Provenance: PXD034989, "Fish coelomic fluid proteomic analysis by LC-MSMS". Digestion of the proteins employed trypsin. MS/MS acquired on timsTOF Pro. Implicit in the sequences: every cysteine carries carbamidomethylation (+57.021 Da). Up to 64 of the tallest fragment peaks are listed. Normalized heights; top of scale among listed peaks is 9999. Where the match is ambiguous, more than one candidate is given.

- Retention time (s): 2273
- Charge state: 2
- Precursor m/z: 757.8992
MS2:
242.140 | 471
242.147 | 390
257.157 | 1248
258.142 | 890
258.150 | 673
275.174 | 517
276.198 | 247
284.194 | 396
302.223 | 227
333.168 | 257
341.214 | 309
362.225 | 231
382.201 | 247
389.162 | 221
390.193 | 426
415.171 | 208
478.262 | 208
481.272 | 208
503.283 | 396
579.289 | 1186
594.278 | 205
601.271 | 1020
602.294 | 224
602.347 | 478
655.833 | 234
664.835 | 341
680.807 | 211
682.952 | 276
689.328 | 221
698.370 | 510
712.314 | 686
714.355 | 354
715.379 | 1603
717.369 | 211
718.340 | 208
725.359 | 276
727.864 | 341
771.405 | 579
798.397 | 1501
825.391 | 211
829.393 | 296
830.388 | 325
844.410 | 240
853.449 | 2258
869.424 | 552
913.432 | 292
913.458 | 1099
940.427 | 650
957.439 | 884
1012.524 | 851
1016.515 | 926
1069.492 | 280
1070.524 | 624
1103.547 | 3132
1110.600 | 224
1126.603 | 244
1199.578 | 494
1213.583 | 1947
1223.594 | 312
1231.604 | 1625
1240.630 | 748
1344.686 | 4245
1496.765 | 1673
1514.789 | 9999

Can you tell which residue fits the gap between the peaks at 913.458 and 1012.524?
The observed gap, 99.066, agrees with the residue mass of valine (V), 99.068.

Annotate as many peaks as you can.
275.174: y2+ +QK
390.193: y3+ +D
503.283: y4+ +L
602.347: y5+ +V
853.449: y7+ +HN
1016.515: y8+ +Y
1103.547: y9+ +S
1231.604: y10+ +Q
1344.686: y11+ +L
284.194: b3+ +AVL
913.458: b8+
1012.524: b9+ +V
1240.630: b11+ +LD
258.142: y2-NH3+
698.370: y6-H2O+
1213.583: y10-H2O+
481.272: b5-H2O+
1223.594: b11-NH3+
1514.789: precursor+
415.171: internal-YHN

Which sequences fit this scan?
AVLQSYHNVLDQK
Conf.: near certain

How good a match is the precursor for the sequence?
That is an error of -3.3 ppm, since the calculated m/z is 757.9017.

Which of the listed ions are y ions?
y2, y3, y4, y5, y7, y8, y9, y10 and y11.

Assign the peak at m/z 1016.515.
The peak at m/z 1016.515 is y8+: the last 8 residues (YHNVLDQK), charge 1+.

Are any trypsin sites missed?
No, none.